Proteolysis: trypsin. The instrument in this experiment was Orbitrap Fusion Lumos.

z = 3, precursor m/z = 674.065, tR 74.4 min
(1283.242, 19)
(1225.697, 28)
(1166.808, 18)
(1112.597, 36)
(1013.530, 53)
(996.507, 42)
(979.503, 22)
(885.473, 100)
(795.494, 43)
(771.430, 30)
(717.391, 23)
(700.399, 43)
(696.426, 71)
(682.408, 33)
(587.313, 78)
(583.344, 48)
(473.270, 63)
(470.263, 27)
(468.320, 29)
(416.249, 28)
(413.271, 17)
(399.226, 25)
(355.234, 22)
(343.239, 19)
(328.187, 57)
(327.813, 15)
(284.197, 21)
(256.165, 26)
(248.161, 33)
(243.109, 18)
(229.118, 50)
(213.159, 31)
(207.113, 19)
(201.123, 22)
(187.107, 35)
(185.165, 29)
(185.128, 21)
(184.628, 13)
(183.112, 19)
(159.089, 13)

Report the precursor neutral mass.
Subtract 1.00728 from the m/z and multiply the result by 3: 2019.173 Da.

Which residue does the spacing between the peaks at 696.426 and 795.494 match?
Difference 99.068, in line with valine (V) (residue mass 99.068).

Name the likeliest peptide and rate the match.
LDVLAALVLVQNALNGPATK (confidence 99%)

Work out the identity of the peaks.
248.161: y2+
416.249: y4+
473.270: y5+
587.313: y6+
700.399: y7+
771.430: y8+
885.473: y9+
1013.530: y10+
1112.597: y11+
1225.697: y12+
229.118: b2+
328.187: b3+
583.344: b6+
696.426: b7+
795.494: b8+
399.226: y4-NH3+
996.507: y10-NH3+
201.123: a2+
185.128: int(LA)
185.165: int(VL-CO)
213.159: int(VL)
243.109: int(QN)
256.165: int(LAA)
284.197: int(VLA)
355.234: int(VLAA)

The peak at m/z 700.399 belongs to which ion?
m/z 700.399 is y7+: the last 7 residues (LNGPATK), charge 1+.

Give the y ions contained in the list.
y2, y4, y5, y6, y7, y8, y9, y10, y11 and y12.